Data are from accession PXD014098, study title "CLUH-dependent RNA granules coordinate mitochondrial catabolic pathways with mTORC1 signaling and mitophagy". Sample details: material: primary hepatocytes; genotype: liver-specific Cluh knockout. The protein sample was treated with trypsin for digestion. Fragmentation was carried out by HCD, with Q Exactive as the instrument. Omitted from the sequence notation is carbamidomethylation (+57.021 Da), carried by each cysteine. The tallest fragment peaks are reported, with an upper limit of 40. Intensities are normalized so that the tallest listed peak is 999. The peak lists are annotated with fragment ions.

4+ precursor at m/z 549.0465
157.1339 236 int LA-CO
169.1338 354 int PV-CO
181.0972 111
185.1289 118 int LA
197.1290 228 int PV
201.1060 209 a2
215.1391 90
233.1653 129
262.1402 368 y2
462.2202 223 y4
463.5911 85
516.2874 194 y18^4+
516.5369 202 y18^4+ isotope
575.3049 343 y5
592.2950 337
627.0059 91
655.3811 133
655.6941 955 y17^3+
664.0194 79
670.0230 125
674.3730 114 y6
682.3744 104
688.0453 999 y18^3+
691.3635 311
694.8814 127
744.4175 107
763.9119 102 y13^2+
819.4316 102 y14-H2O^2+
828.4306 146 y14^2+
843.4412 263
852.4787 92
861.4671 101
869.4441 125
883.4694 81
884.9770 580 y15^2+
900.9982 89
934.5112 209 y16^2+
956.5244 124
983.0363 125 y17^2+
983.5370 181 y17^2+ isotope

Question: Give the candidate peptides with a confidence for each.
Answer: {"MPPVLEERKPINDVLAEDK": "very strong, 99%"}
Further peaks fit a co-eluting peptide: KADIGVAMGIVGSDVSK (3+, m/z 549.63): 592.2950 -> y6, 655.3811 -> b7, 691.3635 -> y7, 843.4412 -> b9, 861.4671 -> y9, 956.5244 -> b10